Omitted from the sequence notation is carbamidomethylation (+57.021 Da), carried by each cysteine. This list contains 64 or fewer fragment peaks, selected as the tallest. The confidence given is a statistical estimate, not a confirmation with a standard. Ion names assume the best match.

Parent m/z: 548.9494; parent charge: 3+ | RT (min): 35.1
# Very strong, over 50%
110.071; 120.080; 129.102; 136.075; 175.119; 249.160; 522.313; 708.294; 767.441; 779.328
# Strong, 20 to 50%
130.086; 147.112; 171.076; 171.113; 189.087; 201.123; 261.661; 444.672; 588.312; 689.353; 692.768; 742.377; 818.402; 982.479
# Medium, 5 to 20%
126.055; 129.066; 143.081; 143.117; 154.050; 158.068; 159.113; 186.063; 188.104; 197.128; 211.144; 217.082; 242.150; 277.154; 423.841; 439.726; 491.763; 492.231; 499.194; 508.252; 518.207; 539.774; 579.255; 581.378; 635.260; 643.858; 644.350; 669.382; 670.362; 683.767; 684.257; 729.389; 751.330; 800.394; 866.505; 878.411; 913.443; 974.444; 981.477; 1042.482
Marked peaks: 136.075 is imm(Y); 129.102 is y(1)-18; 110.071 is imm(H); 779.328 is b(7); 767.441 is y(7); 708.294 is b(6); 147.112 is y(1); 130.086 is y(1)-17; 579.255 is b(5); 866.505 is y(8); 878.411 is b(8); 581.378 is y(5)
Proposed peptide: RYGDSEAVGEALHLK
Posterior probability: 0.90
Runners-up: none close
Modifications: none | Monoisotopic mass: 1643.8267 Da | Error: -0.2 ppm | Share of listed intensity explained: 32% | Source protein: SURP and G-patch domain-containing protein 2 (Sugp2, Q8CH09) | Order not fixed by the main ion series: R1-S5, G9-E10, A11-L14

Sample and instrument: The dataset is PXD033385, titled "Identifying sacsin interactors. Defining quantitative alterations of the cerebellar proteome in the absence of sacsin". Species listed for the study: Homo sapiens and Mus musculus. Experimental condition: strain: C57BL/6; material: cerebellum; genotype: Sacs knockout; extract: whole tissue lysate (8 M urea); method: Orbitrap Exploris 480. Digested with trypsin. The data were collected using HCD fragmentation.